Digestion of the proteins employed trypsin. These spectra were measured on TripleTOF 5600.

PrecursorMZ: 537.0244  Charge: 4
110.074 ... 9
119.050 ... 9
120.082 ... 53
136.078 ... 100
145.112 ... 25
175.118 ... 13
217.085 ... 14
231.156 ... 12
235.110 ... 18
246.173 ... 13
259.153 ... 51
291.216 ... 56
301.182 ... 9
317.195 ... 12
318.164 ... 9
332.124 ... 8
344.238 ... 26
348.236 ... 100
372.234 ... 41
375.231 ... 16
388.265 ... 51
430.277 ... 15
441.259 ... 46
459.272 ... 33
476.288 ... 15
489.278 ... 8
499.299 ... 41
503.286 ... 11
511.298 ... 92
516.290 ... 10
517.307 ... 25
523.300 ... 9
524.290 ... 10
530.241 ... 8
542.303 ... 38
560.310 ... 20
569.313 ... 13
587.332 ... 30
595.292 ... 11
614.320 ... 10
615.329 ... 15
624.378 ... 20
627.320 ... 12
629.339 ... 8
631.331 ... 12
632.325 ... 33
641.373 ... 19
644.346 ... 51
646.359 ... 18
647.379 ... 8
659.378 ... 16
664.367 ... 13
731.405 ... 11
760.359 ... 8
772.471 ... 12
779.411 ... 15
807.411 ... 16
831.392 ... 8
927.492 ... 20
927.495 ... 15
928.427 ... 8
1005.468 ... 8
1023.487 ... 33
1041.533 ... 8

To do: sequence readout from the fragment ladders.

Precursor neutral mass is 2144.068 Da (m/z 537.0244, charge state 4+).

Starting from water plus a proton (19.018), the y series reads from the C-terminus:
y1 291.216: +272.198 = K(+144.10)
y2 348.236: +57.020 = G
y3 511.298: +163.062 = Y
y4 624.378: +113.080 = L/I
MH+ minus the last y ion: 1520.70 = a gap of unknown composition

Take a proton (1.007) as the start and read the b series from the N-terminus:
b1 259.153: +258.146 = N with the terminal +144.10
b2 372.234: +113.081 = L/I
b3 459.272: +87.038 = S
b4 587.332: +128.060 = Q
b5 644.346: +57.014 = G
b6 807.411: +163.065 = Y
b8 1023.487: +216.076 = a gap that could be D + T, or E + S

Given the precursor mass, the b ion at 1023.487 and the y ion at 624.378 break bonds that are 498.22 apart: a gap of unknown composition

These singly charged ions give only part of the sequence: (itraq4)-NLSQGY[216.076 Da][498.22 Da]LYGK(itraq4). L is written for L/I.

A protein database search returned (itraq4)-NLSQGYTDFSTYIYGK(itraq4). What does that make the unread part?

TD accounts for the 216.076 gap (calc. 216.075).
FSTY accounts for the 498.22 gap (calc. 498.211).
Whole peptide: calculated 2144.067 Da, measured 2144.068.

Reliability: 99%
Peak annotations: 120.082: immonium F, 136.078: immonium Y, 231.156: a1, 235.110: int FS, 259.153: b1, 291.216: y1, 344.238: a2, 348.236: y2, 372.234: b2, 441.259: b3-H2O, 459.272: b3, 511.298: y3, 569.313: b4-H2O, 587.332: b4, 624.378: y4, 627.320: b5-NH3, 644.346: b5, 779.411: a6, 807.411: b6, 1005.468: b8-H2O, 1023.487: b8